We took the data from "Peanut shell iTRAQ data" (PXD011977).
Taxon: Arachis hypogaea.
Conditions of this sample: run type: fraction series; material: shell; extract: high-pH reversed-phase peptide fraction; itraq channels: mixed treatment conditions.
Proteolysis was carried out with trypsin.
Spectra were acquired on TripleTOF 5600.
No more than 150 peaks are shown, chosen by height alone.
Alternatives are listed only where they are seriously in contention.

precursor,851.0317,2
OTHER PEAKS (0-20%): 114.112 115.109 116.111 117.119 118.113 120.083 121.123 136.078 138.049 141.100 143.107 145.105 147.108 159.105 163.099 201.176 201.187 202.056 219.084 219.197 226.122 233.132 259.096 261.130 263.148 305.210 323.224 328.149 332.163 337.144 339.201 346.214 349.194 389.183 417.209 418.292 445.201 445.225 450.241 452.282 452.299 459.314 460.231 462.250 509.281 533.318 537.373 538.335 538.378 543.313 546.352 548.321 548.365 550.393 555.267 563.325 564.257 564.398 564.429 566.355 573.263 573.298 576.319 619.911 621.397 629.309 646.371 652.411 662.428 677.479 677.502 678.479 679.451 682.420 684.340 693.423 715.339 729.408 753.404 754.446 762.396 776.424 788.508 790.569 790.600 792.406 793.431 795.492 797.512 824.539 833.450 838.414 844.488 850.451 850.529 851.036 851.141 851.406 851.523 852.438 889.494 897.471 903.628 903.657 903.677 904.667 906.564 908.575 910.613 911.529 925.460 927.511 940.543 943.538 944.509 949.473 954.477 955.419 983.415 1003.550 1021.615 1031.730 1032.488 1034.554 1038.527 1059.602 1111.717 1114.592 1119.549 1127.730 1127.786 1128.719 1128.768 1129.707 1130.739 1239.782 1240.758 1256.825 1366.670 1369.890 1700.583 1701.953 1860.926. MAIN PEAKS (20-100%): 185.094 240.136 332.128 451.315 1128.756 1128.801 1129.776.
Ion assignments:
451.315  y1 +K(+304.21)
564.398  y2 +L
677.479  y3 +L
790.569  y4 +I
903.657  y5 +I
1031.730  y6 +Q
1128.768  y7 +P
1256.825  y8 +Q
1369.890  y9 +L
185.094  b2 +(+42.01)-AA
332.128  b3 +M(+15.99)
573.263  b5 +LQ
1111.717  y7-NH3
1239.782  y8-NH3
555.267  b5-H2O
332.163  int. AM(+15.99)L
339.201  int. LQP
389.183  int. M(+15.99)LQ
305.210  intact tag
114.112  reporter
115.109  reporter
116.111  reporter
117.119  reporter
118.113  reporter
678.479  y3 M+1
Suggested sequence: (+42.01)-AAM(+15.99)LQPQIILLK(+304.21) (0.99)
Elemental formula: C71[13C]7H137N18[15N]O20S; Intensity explained: 35%; Bond coverage: 10 of 11; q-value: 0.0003; Order not fixed by the main ion series: A1-A2